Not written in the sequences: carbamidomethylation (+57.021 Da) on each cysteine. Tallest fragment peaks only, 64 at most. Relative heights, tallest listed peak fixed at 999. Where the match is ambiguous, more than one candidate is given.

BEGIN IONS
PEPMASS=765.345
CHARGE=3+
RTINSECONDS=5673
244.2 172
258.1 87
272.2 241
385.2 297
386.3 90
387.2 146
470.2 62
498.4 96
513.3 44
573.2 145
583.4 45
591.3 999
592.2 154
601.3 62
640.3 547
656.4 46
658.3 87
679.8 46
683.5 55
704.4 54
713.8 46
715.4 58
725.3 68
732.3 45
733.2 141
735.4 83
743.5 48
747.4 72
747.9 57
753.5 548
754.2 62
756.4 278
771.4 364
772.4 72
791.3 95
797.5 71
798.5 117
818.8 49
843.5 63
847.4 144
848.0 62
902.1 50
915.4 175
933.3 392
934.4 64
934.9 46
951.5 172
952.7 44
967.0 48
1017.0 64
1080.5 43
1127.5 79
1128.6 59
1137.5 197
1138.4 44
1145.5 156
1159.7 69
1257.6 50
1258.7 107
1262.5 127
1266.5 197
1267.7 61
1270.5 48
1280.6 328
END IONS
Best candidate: SVADDLGIPCEGECSLPSYPK (confident)
Modified residues: only the fixed ones | Elemental formula: C97H152N24O36S2 | Calculated mass: 2293.0242 Da | Bond coverage: 13 of 20 | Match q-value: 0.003 | Protein: fructose-bisphosphate aldolase (AB1Y20_009884, A0AB34K6M5) | Location: 39-59 | Precursor neutral mass: 2293.013 Da | Peptide ends: one end was not made by the enzyme | Residues whose order the peaks leave open: S1-A3, D4-L6, P17-Y19, P20-K21
Ion assignments: 244.2 = y2 | 591.3 = y5 | 704.4 = y6 | 791.3 = y7 | 951.5 = y8 | 1080.5 = y9 | 1137.5 = y10 | 1266.5 = y11 | 713.8 = y12++ | 818.8 = y14++ | 847.4 = y15++ | 258.1 = b3 | 601.3 = b6 | 658.3 = b7 | 771.4 = b8 | 470.2 = b5-H2O | 640.3 = b7-H2O | 843.5 = b16-H2O++ | 1017.0 = b19-H2O++ | 573.2 = a6 or y5-H2O | 753.5 = b8-H2O or y13-H2O++ | 592.2 = y5 iso1 | 772.4 = b8 iso1 | 952.7 = y8 iso1 | 1138.4 = y10 iso1 | 1267.7 = y11 iso1

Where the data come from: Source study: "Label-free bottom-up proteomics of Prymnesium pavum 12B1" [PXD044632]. Sample species: Prymnesium parvum. Sample conditions: strain: 12B1; material: lyophilized cell pellet; extract: tryptic peptides (urea/SDS lysate). The peptides result from digestion with trypsin. MS2 spectra: CID, acquired on Orbitrap Fusion. Low-resolution MS/MS; allow 0.5 m/z on fragment masses.